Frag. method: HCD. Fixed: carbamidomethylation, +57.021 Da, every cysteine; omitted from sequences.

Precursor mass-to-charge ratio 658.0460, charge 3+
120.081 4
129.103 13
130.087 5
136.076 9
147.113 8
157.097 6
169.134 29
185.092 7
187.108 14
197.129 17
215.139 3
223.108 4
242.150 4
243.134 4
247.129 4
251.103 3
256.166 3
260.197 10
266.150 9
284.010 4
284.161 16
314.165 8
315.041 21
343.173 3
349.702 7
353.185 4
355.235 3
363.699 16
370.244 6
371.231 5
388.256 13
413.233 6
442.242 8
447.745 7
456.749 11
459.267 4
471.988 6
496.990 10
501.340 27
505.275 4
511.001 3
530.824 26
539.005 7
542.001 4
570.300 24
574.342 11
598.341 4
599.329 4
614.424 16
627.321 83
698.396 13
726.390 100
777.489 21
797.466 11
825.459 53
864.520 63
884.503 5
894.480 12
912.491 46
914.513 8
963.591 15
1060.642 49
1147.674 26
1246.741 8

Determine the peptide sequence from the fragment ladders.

The precursor at m/z 658.0460, charge 3+, has a neutral mass of 1971.116 Da.

y ions in order from the C-terminus, measured from water plus a proton (19.018):
y1 147.113: +128.095 = K
y2 260.197: +113.084 = L/I
y3 388.256: +128.059 = Q
y4 501.340: +113.084 = L/I
y5 614.424: +113.084 = L/I
y6 777.489: +163.065 = Y
y7 864.520: +87.031 = S
y8 963.591: +99.071 = V
y9 1060.642: +97.051 = P
y10 1147.674: +87.032 = S
y11 1246.741: +99.067 = V
Beyond the last y ion, up to the whole peptide (MH+): 725.38 = an unresolved gap

b series, N-terminal end first, starting from the mass of a proton (1.007):
b(n) 343.173: +342.166 = maybe R + W; order not shown
b(n) 442.242: +99.069 = V
b(n) 570.300: +128.058 = Q
b(n) 627.321: +57.021 = G
b(n) 726.390: +99.069 = V
b(n) 825.459: +99.069 = V
b(n) 912.491: +87.032 = S

Reading, N- to C-terminus: [342.166 Da]VQGVVSPVSYLLQLK (unresolved stretches are given as masses). Each L may be isoleucine.

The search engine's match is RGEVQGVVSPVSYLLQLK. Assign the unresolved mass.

The gap of 342.166 is RGE, calculated 342.165.
The whole peptide comes to 1971.115 Da, against 1971.116 measured.

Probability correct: 99%
Fragment assignments:
| m/z | ion |
|---|---|
| 147.113 | y1 |
| 260.197 | y2 |
| 388.256 | y3 |
| 501.340 | y4 |
| 614.424 | y5 |
| 777.489 | y6 |
| 864.520 | y7 |
| 963.591 | y8 |
| 1060.642 | y9 |
| 530.824 | y9++ |
| 1147.674 | y10 |
| 574.342 | y10++ |
| 1246.741 | y11 |
| 343.173 | b3 |
| 442.242 | b4 |
| 570.300 | b5 |
| 627.321 | b6 |
| 314.165 | b6++ |
| 726.390 | b7 |
| 363.699 | b7++ |
| 825.459 | b8 |
| 413.233 | b8++ |
| 912.491 | b9 |
| 456.749 | b9++ |
| 505.275 | b10++ |
| 129.103 | y1-H2O |
| 130.087 | y1-NH3 |
| 370.244 | y3-H2O |
| 371.231 | y3-NH3 |
| 894.480 | b9-H2O |
| 447.745 | b9-H2O++ |
| 599.329 | a6 |
| 698.396 | a7 |
| 797.466 | a8 |
| 157.097 | internal GV |
| 169.134 | internal PV-CO |
| 185.092 | internal SP |
| 187.108 | internal VS |
| 197.129 | internal PV |
| 223.108 | internal SY-CO |
| 242.150 | internal LQ |
| 251.103 | internal SY |
| 256.166 | internal GVV |
| 266.150 | internal VSP-H2O |
| 284.161 | internal VSP |
| 355.235 | internal LLQ |
| 136.076 | Imm-Y |